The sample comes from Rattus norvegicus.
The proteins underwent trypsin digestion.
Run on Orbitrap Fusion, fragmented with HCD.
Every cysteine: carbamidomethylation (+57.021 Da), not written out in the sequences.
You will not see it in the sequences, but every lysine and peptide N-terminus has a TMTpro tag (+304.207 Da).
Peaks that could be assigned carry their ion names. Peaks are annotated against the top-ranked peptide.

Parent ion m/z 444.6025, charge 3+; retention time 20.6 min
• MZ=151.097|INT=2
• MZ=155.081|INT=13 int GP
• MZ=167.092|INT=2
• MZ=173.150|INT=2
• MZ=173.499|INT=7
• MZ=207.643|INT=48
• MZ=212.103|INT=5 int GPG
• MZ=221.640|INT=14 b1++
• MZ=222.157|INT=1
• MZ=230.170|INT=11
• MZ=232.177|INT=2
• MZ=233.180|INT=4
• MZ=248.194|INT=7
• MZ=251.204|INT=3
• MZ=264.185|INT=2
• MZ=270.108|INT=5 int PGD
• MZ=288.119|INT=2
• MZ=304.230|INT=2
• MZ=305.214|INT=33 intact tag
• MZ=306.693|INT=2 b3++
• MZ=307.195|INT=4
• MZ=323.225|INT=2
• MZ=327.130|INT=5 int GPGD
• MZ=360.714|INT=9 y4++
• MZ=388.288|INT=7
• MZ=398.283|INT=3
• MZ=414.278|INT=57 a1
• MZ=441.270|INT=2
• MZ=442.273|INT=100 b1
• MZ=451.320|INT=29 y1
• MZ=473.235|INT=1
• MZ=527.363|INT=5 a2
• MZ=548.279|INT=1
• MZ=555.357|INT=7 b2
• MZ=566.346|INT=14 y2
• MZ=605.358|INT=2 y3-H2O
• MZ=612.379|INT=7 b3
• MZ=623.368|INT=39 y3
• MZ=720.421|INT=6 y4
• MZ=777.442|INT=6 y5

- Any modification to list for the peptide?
  No, none.

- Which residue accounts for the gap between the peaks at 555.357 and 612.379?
  A difference of 57.022 is observed; it matches glycine (G), residue mass 57.021.

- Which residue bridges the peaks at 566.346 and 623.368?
  The interval measures 57.022 and matches glycine (G), residue mass 57.021.

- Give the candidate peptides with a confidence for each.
  HIGPGDK
Estimated confidence: secure, 99%
Other contenders: none close

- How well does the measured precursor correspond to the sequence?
  Error +0.2 ppm vs. calculated m/z 444.6024.